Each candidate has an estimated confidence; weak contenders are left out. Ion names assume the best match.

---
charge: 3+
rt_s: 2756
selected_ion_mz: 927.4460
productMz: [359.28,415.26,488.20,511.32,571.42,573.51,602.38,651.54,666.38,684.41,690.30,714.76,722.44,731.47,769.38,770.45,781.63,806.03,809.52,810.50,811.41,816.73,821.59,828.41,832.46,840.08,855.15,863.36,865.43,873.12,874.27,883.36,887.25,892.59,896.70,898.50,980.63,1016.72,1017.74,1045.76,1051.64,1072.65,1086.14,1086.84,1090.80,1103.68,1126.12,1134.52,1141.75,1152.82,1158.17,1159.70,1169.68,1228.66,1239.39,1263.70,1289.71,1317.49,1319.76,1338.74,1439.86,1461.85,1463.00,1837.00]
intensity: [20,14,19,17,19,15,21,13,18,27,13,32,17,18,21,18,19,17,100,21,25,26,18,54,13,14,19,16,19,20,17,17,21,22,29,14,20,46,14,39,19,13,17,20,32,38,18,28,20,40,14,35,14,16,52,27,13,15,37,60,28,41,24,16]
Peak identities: 602.38 y5, 828.41 y7 +LL, 1016.72 y9 +TS, 1103.68 y10 +S, 1263.70 y11 +C(cam), 1461.85 y13 +PT, 731.47 y13^2, 811.41 y14^2 +C(cam), 855.15 y15^2 +S, 1837.00 y16 +Q, 1090.80 y19^2 +SQQ, 1239.39 y22^2 +PTV, 1072.65 b9, 1159.70 b10 +S, 1319.76 b11 +C(cam), 883.36 b15^2, 898.50 y8-NH3, 1141.75 b10-H2O, 488.20 y13^3 or y4, 1317.49 y23^2 or b23^2, 1017.74 y9 13C, 1463.00 y13 13C
Interpretation: FRPTVSQQQSC(cam)PTC(cam)STSLLNGHFK (0.99)
Elemental formula: C118H186N36O38S2
Calculated monoisotopic mass: 2779.3170 Da
Precursor mass error: -0.3 ppm
Cleavages seen: 11 of 23
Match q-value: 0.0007
Species: Homo sapiens

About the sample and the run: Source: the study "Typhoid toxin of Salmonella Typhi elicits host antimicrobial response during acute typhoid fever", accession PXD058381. Origin (species): Homo sapiens. Plasma immunodepleted of 14 abundant proteins (MARS-14), acetone precipitated, S-Trap trypsin digestion; nanoLC (125 min gradient, C18) on Orbitrap Elite, label-free quantification with MaxQuant. Peptides were generated by digestion with trypsin. How were the spectra acquired? On LTQ Orbitrap Elite, using CID. Expect fragment mass errors of up to 0.5 m/z.